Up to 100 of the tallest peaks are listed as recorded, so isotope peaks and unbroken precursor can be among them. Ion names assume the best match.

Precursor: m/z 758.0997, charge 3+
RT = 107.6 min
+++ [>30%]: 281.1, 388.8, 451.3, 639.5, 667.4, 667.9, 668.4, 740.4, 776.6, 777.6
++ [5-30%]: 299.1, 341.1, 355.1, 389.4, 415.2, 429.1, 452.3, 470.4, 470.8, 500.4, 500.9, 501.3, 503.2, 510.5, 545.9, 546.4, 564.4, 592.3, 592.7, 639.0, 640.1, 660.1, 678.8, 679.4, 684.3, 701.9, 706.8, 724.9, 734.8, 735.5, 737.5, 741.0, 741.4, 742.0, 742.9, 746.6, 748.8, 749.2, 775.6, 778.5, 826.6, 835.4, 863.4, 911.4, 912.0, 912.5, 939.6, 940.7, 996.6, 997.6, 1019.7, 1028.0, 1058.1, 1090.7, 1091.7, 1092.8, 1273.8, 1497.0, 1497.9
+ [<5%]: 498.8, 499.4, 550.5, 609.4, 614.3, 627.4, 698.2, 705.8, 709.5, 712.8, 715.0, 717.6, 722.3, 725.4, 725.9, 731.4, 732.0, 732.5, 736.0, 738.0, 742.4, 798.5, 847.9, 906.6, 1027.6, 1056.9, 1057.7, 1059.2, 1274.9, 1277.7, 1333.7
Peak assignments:
  451.3 y1 +K[+304.2071]
  564.4 y2 +L
  679.4 y3 +N[+0.9840]
  776.6 y4 +P
  388.8 y4 2+
  939.6 y5 +Y
  996.6 y6 +G
  627.4 y8 2+ +AW
  906.6 b5
  1019.7 b6 +I
  1090.7 b7 +A
  545.9 b7 2+
  639.0 b8 2+ +W
  1333.7 b9 +G
  667.4 b9 2+
  1497.0 b10 +Y
  749.2 b10 2+
  912.0 b13 2+ +PN[+0.9840]L
  452.3 y1 M+1
  777.6 y4 M+1
  940.7 y5 M+1
  997.6 y6 M+1
What it could be:
* [+304.2071]-IVEPYIAWGYPN[+0.9840]LK[+304.2071] [confident]
Modifications: a TMTpro tag on the N-terminus, deamidation on N12 and a TMTpro tag on K14
Chemical formula: C98[13C]14H168N18[15N]4O27
Mass error: -1.2 ppm
Matched intensity: 38%
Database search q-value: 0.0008
Source protein: Large ribosomal subunit protein uL30 (RPL7, P18124)
Position in protein: 135-148
Observed mass: 2271.277 Da

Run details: The analysed material came from Homo sapiens. Conditions of this sample: material: cultured cells; extract: OOPS interface (RNA-bound proteins); mixed conditions: mesothelioma patient-derived cell lines 7T, 8T, 13T and healthy primary control cells. Digestion protease: trypsin. Acquisition: CID on Orbitrap Fusion Lumos. Fragment tolerance: 0.5 m/z.